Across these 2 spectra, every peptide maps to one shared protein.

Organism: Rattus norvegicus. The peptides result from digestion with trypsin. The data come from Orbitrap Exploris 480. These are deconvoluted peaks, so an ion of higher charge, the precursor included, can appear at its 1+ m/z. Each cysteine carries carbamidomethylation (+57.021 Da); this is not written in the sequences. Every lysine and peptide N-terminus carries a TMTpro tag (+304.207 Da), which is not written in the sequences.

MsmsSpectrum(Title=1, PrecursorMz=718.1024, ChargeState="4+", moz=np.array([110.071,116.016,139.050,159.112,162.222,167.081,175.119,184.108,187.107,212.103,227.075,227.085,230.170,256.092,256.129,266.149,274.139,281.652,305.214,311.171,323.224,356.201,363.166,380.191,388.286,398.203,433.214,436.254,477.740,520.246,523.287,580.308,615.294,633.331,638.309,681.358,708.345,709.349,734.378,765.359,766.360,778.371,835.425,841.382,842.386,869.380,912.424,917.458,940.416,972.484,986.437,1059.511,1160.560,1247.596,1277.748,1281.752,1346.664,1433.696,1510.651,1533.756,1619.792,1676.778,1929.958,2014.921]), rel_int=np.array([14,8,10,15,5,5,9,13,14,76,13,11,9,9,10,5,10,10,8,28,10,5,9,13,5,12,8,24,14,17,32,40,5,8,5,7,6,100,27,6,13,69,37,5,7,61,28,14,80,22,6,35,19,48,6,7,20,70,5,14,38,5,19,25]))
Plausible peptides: {"MSGECAPNVSVSVSTSHTTISGGGSR": "confident"}
Peak annotations: 175.119 (y1), 433.214 (y5), 520.246 (y6), 633.331 (y7), 734.378 (y8), 835.425 (y9), 972.484 (y10), 1059.511 (y11), 1160.560 (y12), 1247.596 (y13), 1346.664 (y14), 1433.696 (y15), 1619.792 (y17), 1929.958 (y20), 436.254 (b1), 523.287 (b2), 580.308 (b3), 709.349 (b4), 869.380 (b5), 940.416 (b6), 477.740 (y10-H2O^2+), 615.294 (y13-H2O^2+), 708.345 (y15-H2O^2+), 681.358 (a4), 841.382 (a5), 912.424 (a6), 159.112 (int. VS-CO), 184.108 (int. PN-CO), 187.107 (int. VS), 212.103 (int. PN), 256.129 (int. SVS-H2O), 274.139 (int. SVS), 311.171 (int. PNV), 398.203 (int. PNVS), 110.071 (immonium H), 305.214 (cleaved tag)

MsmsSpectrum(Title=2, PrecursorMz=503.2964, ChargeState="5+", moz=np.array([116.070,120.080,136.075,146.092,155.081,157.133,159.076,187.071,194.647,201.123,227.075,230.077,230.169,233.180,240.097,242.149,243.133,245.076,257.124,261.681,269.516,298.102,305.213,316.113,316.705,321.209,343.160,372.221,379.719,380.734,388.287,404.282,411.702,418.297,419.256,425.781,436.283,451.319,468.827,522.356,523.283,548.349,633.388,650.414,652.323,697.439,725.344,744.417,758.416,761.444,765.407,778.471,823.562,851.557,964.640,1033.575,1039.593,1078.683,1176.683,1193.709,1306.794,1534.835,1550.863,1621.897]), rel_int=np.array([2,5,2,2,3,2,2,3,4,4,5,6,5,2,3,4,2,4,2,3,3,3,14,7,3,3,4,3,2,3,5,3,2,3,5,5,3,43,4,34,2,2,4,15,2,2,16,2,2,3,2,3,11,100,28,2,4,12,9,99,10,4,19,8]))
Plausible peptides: {"NKLNDLEDALQQAK": "confident"}
Peak annotations: 451.319 (y1), 522.356 (y2), 261.681 (y2^2+), 650.414 (y3), 778.471 (y4), 419.256 (b1), 851.557 (b2), 964.640 (b3), 1078.683 (b4), 1193.709 (b5), 1306.794 (b6), 1550.863 (b8), 1621.897 (b9), 633.388 (y3-NH3), 761.444 (y4-NH3), 1176.683 (b5-NH3), 823.562 (a2), 159.076 (int. DA-CO), 187.071 (int. DA), 230.077 (int. ND), 242.149 (int. LQ), 243.133 (int. LE), 245.076 (int. ED), 257.124 (int. QQ), 298.102 (int. EDA-H2O), 316.113 (int. EDA), 343.160 (int. LND), 305.213 (cleaved tag)

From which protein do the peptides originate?
Keratin, type II cytoskeletal 1 (KRT1, P04264, Homo sapiens).

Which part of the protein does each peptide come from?
NKLNDLEDALQQAK (442-455), MSGECAPNVSVSVSTSHTTISGGGSR (493-518).

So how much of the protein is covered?
Residues covered: 40; residues in the protein: 644; coverage: 6%.